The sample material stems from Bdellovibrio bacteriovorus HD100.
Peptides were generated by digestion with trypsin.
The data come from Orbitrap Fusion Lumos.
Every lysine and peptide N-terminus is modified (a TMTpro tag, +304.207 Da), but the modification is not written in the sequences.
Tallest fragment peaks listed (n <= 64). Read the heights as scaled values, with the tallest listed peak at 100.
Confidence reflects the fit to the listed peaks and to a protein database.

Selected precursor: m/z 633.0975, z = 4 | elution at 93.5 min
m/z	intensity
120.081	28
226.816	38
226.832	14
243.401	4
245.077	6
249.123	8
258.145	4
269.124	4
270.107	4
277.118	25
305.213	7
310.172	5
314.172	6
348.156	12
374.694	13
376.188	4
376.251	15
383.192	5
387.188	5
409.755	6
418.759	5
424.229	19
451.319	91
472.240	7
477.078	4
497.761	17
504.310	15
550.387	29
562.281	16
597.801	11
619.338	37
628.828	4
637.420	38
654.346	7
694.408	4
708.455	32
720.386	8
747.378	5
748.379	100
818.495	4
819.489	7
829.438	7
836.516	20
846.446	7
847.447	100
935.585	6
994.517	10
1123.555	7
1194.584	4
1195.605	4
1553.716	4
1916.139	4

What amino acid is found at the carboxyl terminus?
Lysine, symbol K.

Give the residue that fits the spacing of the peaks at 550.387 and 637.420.
A gap of 87.033 fits serine (S), residue mass 87.032.

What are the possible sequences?
AQDEVFEALESAVQASVK, probability 0.99

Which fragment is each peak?
- 120.081: immonium F
- 245.077: internal DE
- 249.123: internal FE-CO
- 258.145: internal SAV
- 277.118: internal FE
- 305.213: tag ion
- 314.172: internal EAL
- 348.156: internal FEA
- 376.188: internal EVF
- 376.251: b1
- 387.188: internal ESAV
- 409.755: y5-H2O 2+
- 418.759: y5 2+
- 451.319: y1
- 504.310: b2
- 550.387: y2
- 619.338: b3
- 637.420: y3
- 708.455: y4
- 720.386: a4
- 748.379: b4
- 819.489: y5-NH3
- 829.438: b5-H2O
- 836.516: y5
- 847.447: b5
- 935.585: y6
- 994.517: b6
- 1123.555: b7

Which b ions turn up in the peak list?
b1, b2, b3, b4, b5, b6 and b7.